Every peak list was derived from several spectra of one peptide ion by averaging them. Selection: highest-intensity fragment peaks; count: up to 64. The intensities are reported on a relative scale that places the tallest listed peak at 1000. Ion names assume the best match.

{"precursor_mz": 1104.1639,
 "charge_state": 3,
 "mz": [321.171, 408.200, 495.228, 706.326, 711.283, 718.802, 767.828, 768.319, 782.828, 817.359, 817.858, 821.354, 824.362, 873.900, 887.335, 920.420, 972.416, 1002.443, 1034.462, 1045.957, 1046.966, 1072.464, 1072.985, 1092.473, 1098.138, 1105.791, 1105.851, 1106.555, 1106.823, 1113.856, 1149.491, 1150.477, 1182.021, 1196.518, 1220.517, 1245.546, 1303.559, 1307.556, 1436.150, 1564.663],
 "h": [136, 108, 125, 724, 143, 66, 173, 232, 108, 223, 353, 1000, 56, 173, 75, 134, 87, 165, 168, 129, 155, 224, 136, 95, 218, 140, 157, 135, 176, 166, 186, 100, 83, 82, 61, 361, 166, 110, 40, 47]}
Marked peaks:
- y3, 321.17
- y4, 408.20
- y5, 495.23
- y7, 706.33
- y14²⁺, 718.80
- y15²⁺, 782.83
- y8, 821.35
- b8, 887.34
- y9, 920.42
- y10, 1034.46
- prec-H2O³⁺, 1098.14
- y11, 1149.49
- y11 13C, 1150.48
- y12, 1220.52
- y13, 1307.56
- y15, 1564.66
Best match: NPNDPDAYYNWALVLQESADNVDPNSSSSK
Confidence: probable, 90%
Close rivals: nothing close
Bond coverage: 13 of 29 | Residues whose order the peaks leave open: N1-Y8, Y9-L15, P24-N25, S28-K30

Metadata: The sample originates from Zea mays. The experiment used CID for fragmentation.